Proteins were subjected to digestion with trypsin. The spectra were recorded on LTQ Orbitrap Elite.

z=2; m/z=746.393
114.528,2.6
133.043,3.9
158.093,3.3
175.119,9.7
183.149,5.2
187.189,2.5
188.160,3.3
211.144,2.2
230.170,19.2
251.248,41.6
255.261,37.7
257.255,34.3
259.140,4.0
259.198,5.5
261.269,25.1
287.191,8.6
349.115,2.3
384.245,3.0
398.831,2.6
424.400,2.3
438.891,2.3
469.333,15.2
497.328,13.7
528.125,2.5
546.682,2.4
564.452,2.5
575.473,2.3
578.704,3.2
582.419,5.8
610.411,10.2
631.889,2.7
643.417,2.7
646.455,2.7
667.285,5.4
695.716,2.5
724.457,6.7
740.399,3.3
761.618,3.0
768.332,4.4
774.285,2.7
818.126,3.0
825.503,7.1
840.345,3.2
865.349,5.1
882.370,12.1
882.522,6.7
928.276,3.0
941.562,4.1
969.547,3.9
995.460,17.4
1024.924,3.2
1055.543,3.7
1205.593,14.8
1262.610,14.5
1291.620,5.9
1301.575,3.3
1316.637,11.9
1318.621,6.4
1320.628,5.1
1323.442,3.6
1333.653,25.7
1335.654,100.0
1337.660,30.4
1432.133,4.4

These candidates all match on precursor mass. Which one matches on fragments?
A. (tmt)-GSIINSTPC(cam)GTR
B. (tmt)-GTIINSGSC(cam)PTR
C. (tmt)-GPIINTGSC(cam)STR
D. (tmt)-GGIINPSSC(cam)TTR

Option: C; peptide: (tmt)-GPIINTGSC(cam)STR. Matched fragment ions of the b and y series: 3 for A, 3 for B, 14 for C and 3 for D.

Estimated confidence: almost certain, 99%
Assigned peaks: 133.043 is C(cam) immonium, 158.093 is y1-NH3, 175.119 is y1, 230.170 is whole tag, 259.140 is y2-NH3, 259.198 is a1, 287.191 is b1, 349.115 is int. C(cam)ST, 384.245 is b2, 469.333 is a3, 497.328 is b3, 582.419 is a4, 610.411 is b4, 667.285 is y6, 724.457 is b5, 768.332 is y7, 825.503 is b6, 865.349 is y8-NH3, 882.370 is y8, 882.522 is b7, 941.562 is a8, 969.547 is b8, 995.460 is y9, 1205.593 is y11